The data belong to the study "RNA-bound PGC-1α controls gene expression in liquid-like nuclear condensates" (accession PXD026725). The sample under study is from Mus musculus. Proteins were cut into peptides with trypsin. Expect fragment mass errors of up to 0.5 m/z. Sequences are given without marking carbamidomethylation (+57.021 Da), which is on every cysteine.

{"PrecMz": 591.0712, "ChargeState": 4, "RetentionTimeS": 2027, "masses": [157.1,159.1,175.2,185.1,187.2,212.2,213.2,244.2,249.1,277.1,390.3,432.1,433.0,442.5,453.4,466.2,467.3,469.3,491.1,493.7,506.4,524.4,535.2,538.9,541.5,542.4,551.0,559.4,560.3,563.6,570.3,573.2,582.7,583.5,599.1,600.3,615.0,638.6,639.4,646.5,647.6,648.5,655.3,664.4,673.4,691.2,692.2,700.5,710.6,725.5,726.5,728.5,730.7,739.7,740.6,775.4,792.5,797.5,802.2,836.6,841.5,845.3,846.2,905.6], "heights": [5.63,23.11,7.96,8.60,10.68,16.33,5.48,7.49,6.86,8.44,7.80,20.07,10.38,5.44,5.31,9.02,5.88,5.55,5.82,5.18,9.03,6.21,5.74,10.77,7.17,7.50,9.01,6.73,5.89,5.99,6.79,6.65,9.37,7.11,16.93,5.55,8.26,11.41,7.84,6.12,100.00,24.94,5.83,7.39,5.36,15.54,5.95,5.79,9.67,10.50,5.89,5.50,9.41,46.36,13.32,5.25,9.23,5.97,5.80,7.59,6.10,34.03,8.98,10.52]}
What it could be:
* SVGASTGIPNPSPGSSAPQKPLRR (almost certain)
Modifications: none; Molecular formula: C100H169N33O33; Precursor mass error: -0.2 ppm; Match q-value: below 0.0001; Source protein: NHS-like protein 3 (Nhsl3, A2A7S8); Protein's organism: Mus musculus
Fragment assignments:
175.2 y(1)
541.5 y(4)
797.5 y(6)
599.1 y(11)++
647.6 y(12)++
432.1 y(12)+++
691.2 y(13)++
739.7 y(14)++
845.3 y(16)++
187.2 b(2)
244.2 b(3)
673.4 b(8)
725.5 b(17)-H2O++
159.1 a(2)